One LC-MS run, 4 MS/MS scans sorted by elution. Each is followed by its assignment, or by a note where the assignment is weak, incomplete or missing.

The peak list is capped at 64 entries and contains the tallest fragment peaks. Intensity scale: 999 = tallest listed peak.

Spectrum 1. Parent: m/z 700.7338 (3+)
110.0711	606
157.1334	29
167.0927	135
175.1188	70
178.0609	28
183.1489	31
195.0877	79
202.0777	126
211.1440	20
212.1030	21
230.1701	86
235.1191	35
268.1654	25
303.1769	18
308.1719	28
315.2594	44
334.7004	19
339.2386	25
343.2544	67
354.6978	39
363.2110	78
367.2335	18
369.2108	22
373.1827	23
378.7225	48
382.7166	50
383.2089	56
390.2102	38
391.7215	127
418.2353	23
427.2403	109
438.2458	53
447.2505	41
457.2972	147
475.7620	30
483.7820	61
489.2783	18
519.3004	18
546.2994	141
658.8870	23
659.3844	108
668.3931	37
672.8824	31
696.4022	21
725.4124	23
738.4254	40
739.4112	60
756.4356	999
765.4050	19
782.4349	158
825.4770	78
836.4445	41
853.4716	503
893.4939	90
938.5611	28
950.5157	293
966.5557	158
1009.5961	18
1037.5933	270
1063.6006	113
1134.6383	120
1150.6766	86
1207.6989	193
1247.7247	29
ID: (+229.16)-INPNGGAIAIGHPLGVSGAR [firm]
Monoisotopic mass: 2099.1803 Da
Bond coverage: 17 of 19
Assigned peaks: H immonium (110.07), int GH-CO (167.09), y1 (175.12), int PL-CO (183.15), int GH (195.09), int PL (211.14), int NP (212.10), intact tag (230.17), int HP (235.12), int PLG (268.17), y3 (303.18), int IGH (308.17), a1 (315.26), b1 (343.25), int PLGV (367.23), y4-NH3 (373.18), y8^2 (378.72), y4 (390.21), y9-H2O^2 (438.25), y9^2 (447.25), b2 (457.30), y10^2 (475.76), y5 (489.28), y6 (546.30), y7 (659.38), b4 (668.39), b12^2 (672.88), b5 (725.41), y8-H2O (738.43), y8-NH3 (739.41), y8 (756.44), b6-NH3 (765.41), b6 (782.43), a7 (825.48), b7-NH3 (836.44), b7 (853.47), y9 (893.49), a8 (938.56), y10 (950.52), b8 (966.56), a9 (1009.60), b9 (1037.59), y11 (1063.60), y12 (1134.64), b10 (1150.68), b11 (1207.70), y13 (1247.72)

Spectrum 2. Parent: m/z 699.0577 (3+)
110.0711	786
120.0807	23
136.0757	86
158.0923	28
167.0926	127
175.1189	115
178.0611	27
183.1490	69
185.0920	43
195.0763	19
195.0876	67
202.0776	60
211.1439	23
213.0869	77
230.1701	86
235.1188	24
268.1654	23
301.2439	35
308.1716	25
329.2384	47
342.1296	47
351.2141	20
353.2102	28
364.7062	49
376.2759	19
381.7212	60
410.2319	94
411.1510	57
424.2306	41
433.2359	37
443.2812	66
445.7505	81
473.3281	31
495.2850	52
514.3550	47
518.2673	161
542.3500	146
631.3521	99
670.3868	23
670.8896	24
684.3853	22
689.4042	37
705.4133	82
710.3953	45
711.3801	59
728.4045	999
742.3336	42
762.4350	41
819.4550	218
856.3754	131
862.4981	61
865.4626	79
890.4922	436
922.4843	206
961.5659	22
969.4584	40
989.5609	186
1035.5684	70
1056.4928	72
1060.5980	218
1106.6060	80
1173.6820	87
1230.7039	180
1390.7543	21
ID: (+229.16)-VNVYGGAVALGHPIGASGAR [firm]
Monoisotopic mass: 2094.1537 Da
Bond coverage: 15 of 19
Assigned peaks: H immonium (110.07), Y immonium (136.08), y1-NH3 (158.09), int GH-CO (167.09), y1 (175.12), int PI-CO (183.15), int GH (195.09), int PI (211.14), intact tag (230.17), int HP (235.12), int PIG (268.17), a1 (301.24), int LGH (308.17), b1 (329.24), y8^2 (364.71), y9-H2O^2 (424.23), y9^2 (433.24), b2 (443.28), a3 (514.36), y6 (518.27), b3 (542.35), y7 (631.35), b12^2 (684.39), b4 (705.41), y8-H2O (710.40), y8-NH3 (711.38), y8 (728.40), b5 (762.44), b6 (819.46), a7 (862.50), y9 (865.46), b7 (890.49), y10 (922.48), a8 (961.57), b8 (989.56), y11 (1035.57), b9 (1060.60), y12 (1106.61), b10 (1173.68), b11 (1230.70), y16 (1390.75)

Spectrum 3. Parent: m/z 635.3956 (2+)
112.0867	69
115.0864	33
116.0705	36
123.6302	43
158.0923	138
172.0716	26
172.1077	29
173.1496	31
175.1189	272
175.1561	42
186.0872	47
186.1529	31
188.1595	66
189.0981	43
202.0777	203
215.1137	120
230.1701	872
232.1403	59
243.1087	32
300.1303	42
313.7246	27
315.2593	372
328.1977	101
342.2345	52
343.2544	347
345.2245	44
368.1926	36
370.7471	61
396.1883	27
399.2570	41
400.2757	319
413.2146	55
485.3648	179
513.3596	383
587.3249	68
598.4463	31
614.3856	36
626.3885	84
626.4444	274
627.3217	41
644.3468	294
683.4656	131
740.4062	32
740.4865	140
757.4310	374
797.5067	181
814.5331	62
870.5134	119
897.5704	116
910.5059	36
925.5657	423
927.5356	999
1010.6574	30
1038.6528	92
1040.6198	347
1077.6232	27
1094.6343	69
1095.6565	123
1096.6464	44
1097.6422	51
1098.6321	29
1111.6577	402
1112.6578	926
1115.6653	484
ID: (+229.16)-IGILGGGQLGR [firm]
Monoisotopic mass: 1268.7768 Da
Bond coverage: 10 of 10
Assigned peaks: R-NH3 immonium (112.09), y1-NH3 (158.09), int GGG (172.07), y1 (175.12), int GQ (186.09), y2-NH3 (215.11), intact tag (230.17), y2 (232.14), int GGQ (243.11), int GGGQ (300.13), a1 (315.26), y3-NH3 (328.20), b1 (343.25), y3 (345.22), b2 (400.28), a3 (485.36), b3 (513.36), y6 (587.32), a4 (598.45), precursor-H2O^2 (626.39), b4 (626.44), y7-NH3 (627.32), y7 (644.35), b5 (683.47), y8-NH3 (740.41), b6 (740.49), y8 (757.43), b7 (797.51), y9 (870.51), a8 (897.57), y10-NH3 (910.51), b8 (925.57), y10 (927.54), a9 (1010.66), b9 (1038.65)

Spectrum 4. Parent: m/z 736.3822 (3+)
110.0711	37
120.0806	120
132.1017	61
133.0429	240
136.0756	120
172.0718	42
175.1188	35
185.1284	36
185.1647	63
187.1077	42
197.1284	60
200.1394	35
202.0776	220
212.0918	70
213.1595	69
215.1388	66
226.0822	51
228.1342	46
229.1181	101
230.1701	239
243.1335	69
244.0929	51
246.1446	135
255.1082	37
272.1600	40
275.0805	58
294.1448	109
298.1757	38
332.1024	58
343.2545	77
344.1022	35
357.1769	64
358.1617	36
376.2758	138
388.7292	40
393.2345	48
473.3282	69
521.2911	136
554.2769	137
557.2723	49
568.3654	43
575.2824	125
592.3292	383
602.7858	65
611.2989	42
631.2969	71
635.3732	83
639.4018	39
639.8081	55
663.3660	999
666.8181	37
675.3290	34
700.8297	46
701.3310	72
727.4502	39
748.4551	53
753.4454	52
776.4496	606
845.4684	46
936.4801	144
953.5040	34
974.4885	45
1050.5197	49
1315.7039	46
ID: (+229.16)-YGAAAIC(+57.02)NGGGGASAIVIENL [fair]; (+229.16)-YGAAAIC(+57.02)NGGGGASAIVIENI [speculative]
Leucine and isoleucine cannot be told apart here.
Assigned peaks under the best match: y1 (132.10), C(cam) immonium (133.04), Y immonium (136.08), int NG (172.07), int AI (185.13), int IV-CO (185.16), int IV (213.16), int IE-CO (215.14), int EN-H2O (226.08), y2-H2O (228.13), y2-NH3 (229.12), intact tag (230.17), int IE (243.13), int EN (244.09), y2 (246.14), int SAI (272.16), int C(+57.02)N (275.08), int C(+57.02)NG (332.10), y3-H2O (357.18), y3-NH3 (358.16), b1 (393.23), b3 (521.29), b4 (592.33), a5 (635.37), b5 (663.37), a6 (748.46), y7-H2O (753.45), b6 (776.45), b7 (936.48), b8 (1050.52)

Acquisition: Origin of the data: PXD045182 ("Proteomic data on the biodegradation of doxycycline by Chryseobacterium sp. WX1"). The sample is from Chryseobacterium sp. P567. Sample details: strain: WX1; material: cells; time: 24 h; medium: doxycycline degradation medium. Enzyme: trypsin. Instrument = Orbitrap Exploris 480; fragmentation = HCD.